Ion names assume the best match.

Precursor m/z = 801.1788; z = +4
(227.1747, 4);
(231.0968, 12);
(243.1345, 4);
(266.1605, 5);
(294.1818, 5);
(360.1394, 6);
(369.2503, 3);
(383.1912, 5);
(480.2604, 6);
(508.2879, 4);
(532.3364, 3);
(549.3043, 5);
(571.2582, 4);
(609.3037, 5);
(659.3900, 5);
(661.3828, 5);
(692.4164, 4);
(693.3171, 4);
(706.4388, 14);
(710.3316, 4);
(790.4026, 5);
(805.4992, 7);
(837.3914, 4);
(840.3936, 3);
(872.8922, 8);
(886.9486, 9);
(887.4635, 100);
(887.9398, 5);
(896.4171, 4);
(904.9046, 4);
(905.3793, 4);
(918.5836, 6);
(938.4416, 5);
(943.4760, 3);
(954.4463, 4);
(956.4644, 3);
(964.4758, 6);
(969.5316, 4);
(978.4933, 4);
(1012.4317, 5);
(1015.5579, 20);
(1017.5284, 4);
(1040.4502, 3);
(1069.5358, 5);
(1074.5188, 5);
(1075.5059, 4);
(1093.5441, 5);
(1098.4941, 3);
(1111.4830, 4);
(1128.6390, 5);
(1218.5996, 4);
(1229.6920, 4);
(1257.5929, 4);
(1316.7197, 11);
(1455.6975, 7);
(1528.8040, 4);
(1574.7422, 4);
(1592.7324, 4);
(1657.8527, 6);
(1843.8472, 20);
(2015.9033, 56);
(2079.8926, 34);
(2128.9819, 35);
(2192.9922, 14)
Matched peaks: 266.1605 b2; 508.2879 b4; 532.3364 y4; 661.3828 y5; 692.4164 b6; 790.4026 y6; 805.4992 b7; 886.9486 b16++; 887.4635 y7; 918.5836 b8; 943.4760 b17++; 978.4933 b18-NH3++; 1015.5579 y8; 1128.6390 y9; 1229.6920 y10; 1316.7197 y11; 1528.8040 b14; 1657.8527 b15
Match: HKELIALLHDGETAEDLSTLKPEELLMR
ID confidence: 99%
Mods: none
Elemental formula: C140H233N37O46S
Error: +3.4 ppm
Observed mass: 3200.686 Da
Order not fixed by the main ion series: H1-K2, E3-L4, I5-A6, H9-A14, L25-R28

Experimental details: Species: Schistosoma mansoni. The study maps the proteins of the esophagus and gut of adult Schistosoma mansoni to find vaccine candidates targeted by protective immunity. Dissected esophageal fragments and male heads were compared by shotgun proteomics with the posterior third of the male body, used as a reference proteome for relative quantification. Recorded for this sample: material: male head; time: adult, 45 days after mouse infection; sex: male. The enzyme used for digestion was trypsin.